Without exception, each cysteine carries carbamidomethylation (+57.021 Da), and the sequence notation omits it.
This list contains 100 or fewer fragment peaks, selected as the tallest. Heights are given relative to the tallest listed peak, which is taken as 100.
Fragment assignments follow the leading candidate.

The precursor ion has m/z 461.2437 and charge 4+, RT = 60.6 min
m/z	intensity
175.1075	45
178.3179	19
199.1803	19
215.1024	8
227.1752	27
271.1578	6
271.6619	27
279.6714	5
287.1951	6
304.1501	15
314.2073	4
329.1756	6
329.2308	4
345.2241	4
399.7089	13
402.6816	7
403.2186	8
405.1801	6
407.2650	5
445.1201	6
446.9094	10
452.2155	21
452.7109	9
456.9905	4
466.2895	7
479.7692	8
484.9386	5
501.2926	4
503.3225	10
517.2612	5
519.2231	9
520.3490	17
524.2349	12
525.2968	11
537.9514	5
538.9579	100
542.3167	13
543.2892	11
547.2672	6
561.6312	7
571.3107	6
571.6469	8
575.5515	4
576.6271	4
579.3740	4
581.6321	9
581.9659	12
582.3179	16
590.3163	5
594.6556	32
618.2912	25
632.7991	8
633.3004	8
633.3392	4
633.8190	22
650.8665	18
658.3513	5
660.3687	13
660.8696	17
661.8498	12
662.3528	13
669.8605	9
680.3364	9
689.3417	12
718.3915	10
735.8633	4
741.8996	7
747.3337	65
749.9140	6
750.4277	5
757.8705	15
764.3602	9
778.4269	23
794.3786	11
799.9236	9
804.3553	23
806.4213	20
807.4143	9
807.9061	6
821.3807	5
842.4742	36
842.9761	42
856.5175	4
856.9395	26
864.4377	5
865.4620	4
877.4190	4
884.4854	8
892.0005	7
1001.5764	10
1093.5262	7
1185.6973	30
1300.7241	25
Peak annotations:
b2 215.10
z3 329.23
prec-17(4+) 456.99
z4 466.29
c4 524.23
z10(2+) 525.30
z14(3+) 537.95
y14(3+) 543.29
c9(2+) 547.27
z5 579.37
y15(3+) 581.63
y15(3+) iso1 581.97
z11(2+) 582.32
c11(2+) 632.80
c11(2+) iso1 633.30
z12(2+) 660.37
z12(2+) iso1 660.87
c5 680.34
c12(2+) 689.34
z13(2+) 741.90
y13(2+) 749.91
c13(2+) 757.87
c6 794.38
z14(2+) 806.42
c15(2+) 856.94
z8 865.46
c9 1093.53
Plausible peptides:
1) VDEYRNALDNGLHVVK - confident, 99%
Modifications: none; Molecular formula: C80H128N24O26; Calculated mass: 1840.9432 Da; Matched intensity: 22%; Backbone bonds with an ion: 12 of 15; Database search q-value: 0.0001; Neutral mass: 1840.946 Da

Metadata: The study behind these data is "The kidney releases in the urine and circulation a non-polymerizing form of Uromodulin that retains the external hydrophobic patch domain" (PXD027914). Sample conditions: organism: Homo sapiens; method: Orbitrap Fusion Lumos, trypsin digest, EThcD. Digestion protease: trypsin. Fragmentation used: EThcD.